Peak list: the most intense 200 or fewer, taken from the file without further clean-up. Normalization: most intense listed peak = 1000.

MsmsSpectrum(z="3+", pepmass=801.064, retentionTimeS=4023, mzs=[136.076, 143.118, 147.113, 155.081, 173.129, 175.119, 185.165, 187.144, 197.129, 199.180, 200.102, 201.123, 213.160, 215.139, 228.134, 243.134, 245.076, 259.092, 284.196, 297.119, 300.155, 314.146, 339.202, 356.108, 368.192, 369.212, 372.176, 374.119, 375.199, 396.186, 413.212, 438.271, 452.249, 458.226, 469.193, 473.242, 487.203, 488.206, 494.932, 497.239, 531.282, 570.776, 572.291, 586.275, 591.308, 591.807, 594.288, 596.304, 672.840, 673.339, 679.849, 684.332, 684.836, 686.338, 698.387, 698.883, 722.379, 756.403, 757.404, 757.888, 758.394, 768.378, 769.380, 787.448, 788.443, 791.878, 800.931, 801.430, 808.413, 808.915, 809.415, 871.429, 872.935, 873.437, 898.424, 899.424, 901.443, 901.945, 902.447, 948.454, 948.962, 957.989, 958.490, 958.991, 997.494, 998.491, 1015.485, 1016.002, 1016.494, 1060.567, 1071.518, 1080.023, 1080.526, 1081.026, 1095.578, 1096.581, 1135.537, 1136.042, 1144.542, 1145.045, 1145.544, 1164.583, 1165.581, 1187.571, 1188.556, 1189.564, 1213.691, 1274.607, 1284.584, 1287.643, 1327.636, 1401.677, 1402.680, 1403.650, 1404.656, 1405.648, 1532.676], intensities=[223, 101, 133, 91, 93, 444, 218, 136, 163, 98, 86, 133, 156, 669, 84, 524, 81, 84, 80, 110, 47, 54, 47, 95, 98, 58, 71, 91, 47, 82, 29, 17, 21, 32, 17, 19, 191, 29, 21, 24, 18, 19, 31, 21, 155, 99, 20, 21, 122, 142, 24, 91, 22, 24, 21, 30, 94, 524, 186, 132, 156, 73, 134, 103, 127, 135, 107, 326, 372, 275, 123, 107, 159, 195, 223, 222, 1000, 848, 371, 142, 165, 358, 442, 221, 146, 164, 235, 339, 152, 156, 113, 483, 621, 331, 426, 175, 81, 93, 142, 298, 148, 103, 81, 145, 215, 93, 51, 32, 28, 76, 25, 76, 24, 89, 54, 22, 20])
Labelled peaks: y1+ +R = 175.119 | y6+ = 756.403 | y7+ +D = 871.429 | y10++ +PGR = 591.308 | y11++ +Y = 672.840 | y12++ +V = 722.379 | y13++ +A = 757.888 | y14++ +T = 808.413 | y15++ +E = 872.935 | y16++ +G = 901.443 | y17++ +L = 957.989 | y19++ +ED = 1080.023 | y20++ +E = 1144.542 | b2+ +IE = 243.134 | b3+ +E = 372.176 | b4+ +D = 487.203 | y10-NH3+ = 1164.583 | y11-NH3+ = 1327.636 | y19-NH3++ = 1071.518 | y20-H2O++ = 1135.537 | b4-H2O+ = 469.193 | a2+ = 215.139 | int(PG) = 155.081 | int(SI-CO) = 173.129 | int(SI) = 201.123 | int(ED) = 245.076 | int(EE) = 259.092 | int(LGE) = 300.155 | int(EED-H2O) = 356.108 | int(EED) = 374.119 | imm Y = 136.076 | b4+ isotope = 488.206 | y10++ isotope = 591.807 | y11++ isotope = 673.339 | y6+ isotope = 757.404 | y13++ isotope = 758.394 | y14++ isotope = 808.915 | y14++ 2nd isotope = 809.415 | y15++ isotope = 873.437 | y16++ isotope = 901.945 | y16++ 2nd isotope = 902.447 | y17++ isotope = 958.490 | y17++ 2nd isotope = 958.991 | y19++ isotope = 1080.526 | y19++ 2nd isotope = 1081.026 | y20-H2O++ isotope = 1136.042 | y20++ isotope = 1145.045 | y20++ 2nd isotope = 1145.544 | y10-NH3+ isotope = 1165.581
Putative peptide: IEEDLGETAVYPGRDAFYSIR (secure, 99%)
PTMs: none; Monoisotopic mass: 2400.1598 Da; Explained intensity: 63%; Bonds covered: 14 of 20; Residues the ladder does not order: P12-R14, A16-I20

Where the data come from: Protease: trypsin. Acquired on Q Exactive.